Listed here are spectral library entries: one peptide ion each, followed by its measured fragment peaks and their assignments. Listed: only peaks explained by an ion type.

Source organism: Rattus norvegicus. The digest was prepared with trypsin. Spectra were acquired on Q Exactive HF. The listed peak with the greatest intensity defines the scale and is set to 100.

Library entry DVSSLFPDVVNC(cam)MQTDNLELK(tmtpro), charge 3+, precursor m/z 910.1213
120.081 18 imm F
187.108 34 a2
201.123 6 int(SL)
213.087 23 int(PD)
215.103 34 b2
270.145 14 int(SSL-18)
275.081 11 int(NC(cam))
284.125 10 b3-18
288.154 6 int(SSL)
302.135 8 b3
305.215 8 tag ion
312.156 31 int(PDV)
360.155 8 int(FPD)
371.156 31 b4-18
389.167 7 b4
406.122 6 int(NC(cam)M)
411.224 11 int(PDVV)
451.320 100 y1
474.256 8 a5
484.240 28 b5-18
502.251 10 b5
525.267 10 int(PDVVN)
564.404 86 y2
649.320 9 b6
675.437 11 y3-18
685.297 10 int(PDVVNC(cam))
693.447 71 y3
806.531 22 y4
920.574 19 y5
1035.603 16 y6
1136.649 24 y7
1247.686 7 y8-17
1264.700 9 y8
1395.750 8 y9
1669.822 6 y11
Assignment confidence: 99%

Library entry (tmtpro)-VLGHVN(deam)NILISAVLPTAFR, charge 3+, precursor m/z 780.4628
110.071 63 imm H
120.081 8 imm F
175.119 12 y1
230.077 8 int(N(deam)N)
258.145 4 int(SAV)
270.145 3 int(PTA)
305.214 5 tag ion
329.146 5 int(VN(deam)N)
343.161 6 int(N(deam)NI)
371.229 4 int(ISAV)
376.288 6 a1
404.283 16 b1
511.291 4 b7-18(2+)
517.367 13 b2
574.299 14 y5-17
574.388 68 b3
591.325 26 y5
683.452 46 a4
687.381 4 y6-17
704.409 17 y6
711.447 100 b4
782.521 7 a5
803.478 19 y7
810.515 31 b5
874.515 23 y8
925.542 28 b6
961.546 87 y9
1011.590 14 a7
1022.559 15 b7-17
1039.585 91 b7
1074.632 68 y10
1124.675 26 a8
1134.653 8 b8-18
1152.670 49 b8
1187.715 50 y11
1237.758 7 a9
1247.740 3 b9-18
1265.754 23 b9
1300.799 14 y12
1378.834 8 b10
1414.842 21 y13
1447.860 8 b11-18
1512.849 4 y14-17
1518.897 5 b12-18
1529.869 25 y14
Assignment confidence: 98%

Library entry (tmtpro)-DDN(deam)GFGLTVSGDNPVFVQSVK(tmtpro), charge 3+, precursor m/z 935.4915
120.081 26 imm F
169.134 24 int(PV-28)
197.128 17 int(PV)
305.214 11 tag ion
344.197 13 int(PVF)
374.131 12 int(SGDN)
420.241 9 b1
451.320 100 y1
535.268 15 b2
550.389 43 y2
637.421 69 y3
650.295 41 b3
707.318 23 b4
747.469 15 y4-18
748.453 24 y4-17
765.479 63 y4
826.389 6 a5
854.386 33 b5
864.548 46 y5
911.407 47 b6
996.498 11 a7
1011.617 49 y6
1024.491 66 b7
1107.528 63 b8-18
1110.685 5 y7
1125.539 55 b8
1206.597 44 b9-18
1207.737 20 y8
1224.608 46 b9
1293.629 10 b10-18
1311.640 20 b10
1465.679 5 b12-18
1483.688 19 b12
1579.717 9 b13-18
1580.706 12 b13-17
1597.730 42 b13
1694.783 15 b14
1776.828 9 b15-17
1793.852 7 b15
Assignment confidence: 99%

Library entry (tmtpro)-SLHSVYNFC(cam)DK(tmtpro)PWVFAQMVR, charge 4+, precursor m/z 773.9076
110.071 65 imm H
120.081 6 imm F
136.076 8 imm Y
175.119 10 y1
256.145 5 int(PW-28)
278.113 5 int(YN)
284.140 8 int(PW)
305.214 12 tag ion
477.336 6 a2
487.320 5 b2-18
505.330 61 b2
533.286 5 y4
604.323 12 y5
614.394 14 a3
642.389 73 b3
701.426 19 a4
708.367 6 int(C(cam)DK(tmtpro))
711.411 81 b4-18
729.421 100 b4
751.392 35 y6
800.495 18 a5
810.479 34 b5-18
828.490 28 b5
850.460 22 y7
855.434 5 int(FC(cam)DK(tmtpro))
963.557 6 a6
991.554 15 b6
1036.540 15 y8
1087.580 5 b7-18
1105.596 25 b7
1133.066 28 y15(2+)
1133.589 95 y9
1252.664 10 b8
1527.720 8 b10
1565.894 51 y10
1680.921 16 y11
1840.951 37 y12
1942.002 7 b11-18
1960.024 10 b11
1988.019 32 y13
2085.035 8 y14-17
2102.062 38 y14
2248.101 7 y15-17
2364.193 12 y16
2433.199 5 y17-18
2451.229 13 y17
Assignment confidence: 99%